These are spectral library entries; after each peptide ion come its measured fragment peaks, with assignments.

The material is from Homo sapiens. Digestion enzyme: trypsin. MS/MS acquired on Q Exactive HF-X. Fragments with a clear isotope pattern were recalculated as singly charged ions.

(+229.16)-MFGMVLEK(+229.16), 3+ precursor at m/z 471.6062
(1113.137 81)
(1074.253 74)
(795.409 145) <b5>
(744.136 74)
(696.343 807) <b4>
(683.910 145)
(668.347 264) <a4>
(649.878 74)
(618.403 414) <y3>
(617.573 74)
(616.711 125)
(569.422 375)
(565.301 999) <b3>
(508.279 172) <b2>
(505.319 719) <y2>
(503.900 79)
(489.809 84)
(487.307 215) <y2-H2O>
(462.190 83)
(456.338 284)
(447.313 339)
(429.726 203)
(402.817 127)
(386.260 163)
(376.276 985) <y1>
(373.033 66)
(361.210 181) <b1>
(343.253 119)
(315.261 66)
(310.137 78)
(284.125 125)
(232.142 74)
(230.170 642) <cleaved tag>
(217.671 71)
(206.370 66)
(175.576 61)
(175.119 63)
(167.700 63)
(155.082 96)
(140.879 65)
(136.076 66)
(120.081 65) <imm(F)>
(119.953 63)
(118.181 66)
(106.426 65)
(104.053 179) <imm(M)>
Assignment confidence: almost certain, 99%

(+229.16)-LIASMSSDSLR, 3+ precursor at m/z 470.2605
(1357.759 47)
(795.367 58) <y7>
(784.460 764)
(782.454 259)
(766.475 56)
(738.476 44)
(711.419 69)
(706.424 73)
(664.326 522) <y6>
(646.316 44) <y6-H2O>
(628.304 64)
(619.365 51)
(614.407 584) <b4>
(603.407 438)
(598.335 167)
(596.397 304) <b4-H2O>
(586.414 97) <a4>
(577.294 316) <y5>
(575.411 50)
(559.356 75)
(527.375 596) <b3>
(490.262 205) <y4>
(489.360 65)
(485.251 57)
(472.298 64)
(468.224 90)
(456.338 999) <b2>
(428.343 87) <a2>
(376.275 146)
(375.235 428) <y3>
(358.209 68) <y3-NH3>
(343.254 812) <b1>
(342.251 58)
(321.156 188)
(315.259 259) <a1>
(290.099 44) <internal SSD>
(288.203 46) <y2>
(283.144 87)
(272.088 46) <internal SSD-H2O>
(271.176 62) <y2-NH3>
(248.181 106)
(235.107 46)
(230.170 651) <cleaved tag>
(213.788 108)
(207.113 118)
(206.092 69)
(203.066 53) <internal SD>
(201.123 42) <internal SL>
(191.085 60)
(175.119 964) <y1>
(175.071 52) <internal SS>
(173.128 81) <internal SL-CO>
(158.092 264) <y1-NH3>
(157.061 53) <internal SS-H2O>
(147.076 50) <internal SS-CO>
(143.082 83)
(136.076 618)
(120.081 365)
(116.071 98)
(115.087 58)
(112.087 92) <imm(R-NH3)>
(110.071 274)
(104.053 381) <imm(M)>
(102.055 60)
Assignment confidence: almost certain, 99%